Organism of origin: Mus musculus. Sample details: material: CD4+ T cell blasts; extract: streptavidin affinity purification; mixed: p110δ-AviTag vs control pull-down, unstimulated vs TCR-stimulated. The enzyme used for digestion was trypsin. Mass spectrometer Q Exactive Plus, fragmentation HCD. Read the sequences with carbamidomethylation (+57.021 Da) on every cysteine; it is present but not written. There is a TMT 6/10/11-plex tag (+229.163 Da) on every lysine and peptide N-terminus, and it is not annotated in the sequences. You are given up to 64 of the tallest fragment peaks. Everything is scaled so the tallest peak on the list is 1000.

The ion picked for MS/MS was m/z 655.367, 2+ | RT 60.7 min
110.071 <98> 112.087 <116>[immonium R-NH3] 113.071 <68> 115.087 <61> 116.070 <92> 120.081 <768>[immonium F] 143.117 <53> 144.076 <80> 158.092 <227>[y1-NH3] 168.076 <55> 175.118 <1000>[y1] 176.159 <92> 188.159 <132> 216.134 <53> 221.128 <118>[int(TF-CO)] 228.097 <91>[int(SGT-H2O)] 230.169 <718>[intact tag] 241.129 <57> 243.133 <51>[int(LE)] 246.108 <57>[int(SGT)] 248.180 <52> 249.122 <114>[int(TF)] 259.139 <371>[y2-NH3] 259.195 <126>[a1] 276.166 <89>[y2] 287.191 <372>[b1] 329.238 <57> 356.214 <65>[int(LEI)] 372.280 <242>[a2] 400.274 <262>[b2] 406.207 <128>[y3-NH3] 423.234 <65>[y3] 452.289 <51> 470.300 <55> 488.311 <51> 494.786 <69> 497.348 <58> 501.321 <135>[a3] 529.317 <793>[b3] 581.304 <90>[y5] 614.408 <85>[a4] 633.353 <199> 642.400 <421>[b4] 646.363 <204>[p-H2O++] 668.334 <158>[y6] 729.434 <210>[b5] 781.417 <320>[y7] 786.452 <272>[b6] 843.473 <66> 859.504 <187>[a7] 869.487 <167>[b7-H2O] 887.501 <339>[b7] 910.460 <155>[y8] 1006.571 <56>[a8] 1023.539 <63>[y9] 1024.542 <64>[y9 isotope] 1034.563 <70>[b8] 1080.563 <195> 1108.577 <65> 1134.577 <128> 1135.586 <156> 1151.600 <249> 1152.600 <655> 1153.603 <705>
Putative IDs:
1. GLEISGTFTR, firm, 99%
Explained intensity: 71%
Backbone bonds with an ion: 9 of 9
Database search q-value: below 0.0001
Order taken from the database: none